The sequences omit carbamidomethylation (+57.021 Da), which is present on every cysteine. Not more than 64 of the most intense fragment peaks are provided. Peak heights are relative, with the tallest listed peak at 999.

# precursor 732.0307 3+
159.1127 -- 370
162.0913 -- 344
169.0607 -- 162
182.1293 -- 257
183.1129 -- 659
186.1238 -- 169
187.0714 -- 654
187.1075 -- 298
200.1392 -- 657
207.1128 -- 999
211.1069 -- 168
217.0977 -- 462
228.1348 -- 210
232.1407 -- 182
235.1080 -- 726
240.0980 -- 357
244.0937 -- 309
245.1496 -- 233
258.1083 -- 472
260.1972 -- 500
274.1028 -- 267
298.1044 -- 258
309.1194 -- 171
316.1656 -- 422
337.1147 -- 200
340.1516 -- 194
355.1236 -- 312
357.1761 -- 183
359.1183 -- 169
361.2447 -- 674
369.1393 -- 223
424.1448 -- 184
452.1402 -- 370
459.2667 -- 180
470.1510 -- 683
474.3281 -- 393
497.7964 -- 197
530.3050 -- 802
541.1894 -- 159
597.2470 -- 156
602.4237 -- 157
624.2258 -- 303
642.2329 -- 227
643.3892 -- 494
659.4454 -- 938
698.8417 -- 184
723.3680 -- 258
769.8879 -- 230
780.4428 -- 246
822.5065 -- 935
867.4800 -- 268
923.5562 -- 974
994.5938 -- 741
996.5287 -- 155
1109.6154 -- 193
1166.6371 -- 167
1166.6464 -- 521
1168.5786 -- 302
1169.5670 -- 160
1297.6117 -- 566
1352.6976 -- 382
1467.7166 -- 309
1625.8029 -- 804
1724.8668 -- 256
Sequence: QVEQELAVEGDESHIANIGR
Probability correct: 0.99
PTMs: none | Elemental formula: C91H148N28O35 | Theoretical neutral mass: 2193.0662 Da | Bonds covered: 13 of 19 | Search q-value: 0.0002 | Protein match: F-actin-capping protein subunit beta (BJF96_g4697, A0A366NH43) | Location: 212-231 | Precursor neutral mass: 2193.070 Da | Residues the ladder does not order: Q1-V2, Q4-L6, G10-D11, N17-I18, G19-R20
Assignments: 200.1392 = a2 | 211.1069 = b2-NH3 | 228.1348 = b2 | 232.1407 = y2 | 340.1516 = b3-NH3 | 357.1761 = b3 | 459.2667 = y4 | 530.3050 = y5 | 597.2470 = b5-NH3 | 643.3892 = y6 | 698.8417 = y13^2 | 780.4428 = y7 | 867.4800 = y8 | 996.5287 = y9 | 1168.5786 = y11 | 1297.6117 = y12 | 1467.7166 = y14

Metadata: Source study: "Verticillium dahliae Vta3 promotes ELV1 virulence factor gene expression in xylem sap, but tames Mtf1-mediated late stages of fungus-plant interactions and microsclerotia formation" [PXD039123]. The sample originates from Verticillium dahliae JR2. Digestion was done with trypsin. The mass spectrometer used for acquisition was Q Exactive HF. Multiply charged fragments may be listed at their singly charged m/z, since the data were charge-deconvoluted.